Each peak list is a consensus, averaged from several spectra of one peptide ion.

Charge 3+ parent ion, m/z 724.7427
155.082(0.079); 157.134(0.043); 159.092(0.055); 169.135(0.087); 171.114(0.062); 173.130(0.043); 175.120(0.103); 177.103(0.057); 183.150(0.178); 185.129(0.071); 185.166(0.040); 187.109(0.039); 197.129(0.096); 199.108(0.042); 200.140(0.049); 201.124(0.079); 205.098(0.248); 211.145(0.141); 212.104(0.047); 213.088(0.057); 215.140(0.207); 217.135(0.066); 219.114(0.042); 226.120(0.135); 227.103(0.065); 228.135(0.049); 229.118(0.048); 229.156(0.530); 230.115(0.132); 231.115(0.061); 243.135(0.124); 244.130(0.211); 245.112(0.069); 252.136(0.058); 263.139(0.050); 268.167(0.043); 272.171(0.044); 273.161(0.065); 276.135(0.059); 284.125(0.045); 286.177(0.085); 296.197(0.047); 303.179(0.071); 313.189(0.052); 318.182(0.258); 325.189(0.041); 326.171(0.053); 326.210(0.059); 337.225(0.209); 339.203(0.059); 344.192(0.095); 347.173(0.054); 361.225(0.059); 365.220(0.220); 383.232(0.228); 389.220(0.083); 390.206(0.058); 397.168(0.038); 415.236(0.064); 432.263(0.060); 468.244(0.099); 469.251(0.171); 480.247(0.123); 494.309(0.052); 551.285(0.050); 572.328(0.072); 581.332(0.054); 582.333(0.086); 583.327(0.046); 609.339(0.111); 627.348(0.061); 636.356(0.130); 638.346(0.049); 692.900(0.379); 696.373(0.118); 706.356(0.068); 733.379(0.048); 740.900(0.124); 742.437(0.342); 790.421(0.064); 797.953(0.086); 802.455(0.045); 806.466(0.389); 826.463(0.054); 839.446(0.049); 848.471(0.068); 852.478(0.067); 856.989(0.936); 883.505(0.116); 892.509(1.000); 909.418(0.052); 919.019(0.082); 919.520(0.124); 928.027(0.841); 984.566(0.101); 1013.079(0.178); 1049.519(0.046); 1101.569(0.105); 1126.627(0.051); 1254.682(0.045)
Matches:
  FGLAATQVLQLVETLREAGR | almost certain, 99%
PTMs: none; Theoretical neutral mass: 2171.2063 Da; Intensity explained: 59%; Protein match: Biosynthetic arginine decarboxylase (speA, P21170); Protein positions: 243-262; Species: Escherichia coli; Residues whose order the peaks leave open: L11-E13, T14-E17, A18-G19
Peak labels: 157.134 internal LA-CO, 171.114 internal GL, 175.120 y1, 177.103 a2, 185.129 internal LA, 197.129 internal TL-H2O, 200.140 internal QV-CO, 201.124 internal VE-CO, 205.098 b2, 212.104 internal TQ-H2O, 215.140 internal TL, 226.120 internal AAT-H2O, 228.135 internal QV, 229.118 internal VE, 230.115 internal TQ, 244.130 internal AAT, 303.179 y3, 313.189 internal GLAA, 318.182 b3, 361.225 a4, 389.220 b4, 572.328 y10 2+, 627.348 y11-H2O 2+, 636.356 y11 2+, 692.900 y12 2+, 742.437 y13 2+, 797.953 y14-NH3 2+, 802.455 y7, 806.466 y14 2+, 848.471 y15-NH3 2+, 856.989 y15 2+, 883.505 b9-H2O, 892.509 y16 2+, 919.019 y17-H2O 2+, 919.520 y17-NH3 2+, 928.027 y17 2+, 984.566 y18 2+, 1013.079 y19 2+, 1126.627 y10-NH3, 1254.682 y11-NH3

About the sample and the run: The sample derives from Escherichia coli. The fragmentation method was HCD.